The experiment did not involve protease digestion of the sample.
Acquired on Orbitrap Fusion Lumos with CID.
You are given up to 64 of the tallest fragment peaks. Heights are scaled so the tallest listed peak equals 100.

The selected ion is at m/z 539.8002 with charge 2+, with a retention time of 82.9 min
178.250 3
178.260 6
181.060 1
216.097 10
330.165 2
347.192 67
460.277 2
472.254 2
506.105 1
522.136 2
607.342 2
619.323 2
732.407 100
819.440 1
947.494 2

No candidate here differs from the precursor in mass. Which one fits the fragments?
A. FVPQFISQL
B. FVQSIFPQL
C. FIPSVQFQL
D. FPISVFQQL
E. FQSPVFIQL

Candidate A, FVPQFISQL.

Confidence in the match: confident, 98%
Matched peaks:
ion	m/z
b6	732.407
y3	347.192
int SQ	216.097
y3-NH3	330.165
y5	607.342
b5	619.323
y4	460.277
b4	472.254
b8	947.494
b7	819.440